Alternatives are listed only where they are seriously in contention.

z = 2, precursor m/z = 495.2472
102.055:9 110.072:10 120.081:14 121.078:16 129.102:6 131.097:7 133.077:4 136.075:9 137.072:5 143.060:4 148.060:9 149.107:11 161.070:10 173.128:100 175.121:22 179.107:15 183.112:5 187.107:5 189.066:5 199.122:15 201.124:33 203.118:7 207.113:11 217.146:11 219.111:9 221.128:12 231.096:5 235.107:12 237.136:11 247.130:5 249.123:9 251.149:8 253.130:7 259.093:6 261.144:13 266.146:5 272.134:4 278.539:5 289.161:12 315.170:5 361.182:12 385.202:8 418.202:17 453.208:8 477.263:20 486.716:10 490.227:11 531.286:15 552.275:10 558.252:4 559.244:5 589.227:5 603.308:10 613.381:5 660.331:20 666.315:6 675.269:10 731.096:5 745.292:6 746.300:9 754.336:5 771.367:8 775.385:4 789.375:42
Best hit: SLEEIENR - near certain
Formula: C40H68N12O17
Theoretical neutral mass: 988.4825 Da
Bond coverage: 6 of 7
Source protein: Uncharacterized protein (LOC112273415, A0A7I4C2T0)
Position in protein: 213-220
Precursor neutral mass: 988.480 Da
Residues whose order the peaks leave open: S1-L2
Explained peaks:
102.055 → Imm-E
173.128 → a2
175.121 → y1
183.112 → b2-H2O
201.124 → b2
266.146 → y4^2
272.134 → y2-NH3
289.161 → y2
418.202 → y3
531.286 → y4
660.331 → y5
771.367 → y6-H2O
789.375 → y6

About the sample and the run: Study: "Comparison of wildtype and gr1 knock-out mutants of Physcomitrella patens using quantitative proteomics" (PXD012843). Source organism: Physcomitrium patens. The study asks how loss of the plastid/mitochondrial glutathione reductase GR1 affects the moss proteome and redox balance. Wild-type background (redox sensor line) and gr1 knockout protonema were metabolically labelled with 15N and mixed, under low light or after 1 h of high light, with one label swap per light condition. Conditions of this sample: material: protonema; treatment: high light; time: 1 h; mixed genotypes: wild type background (plastid roGFP2 sensor line) and gr1 knockout. Digestion enzyme: trypsin. For these measurements the instrument was Q Exactive and fragmentation was done by HCD.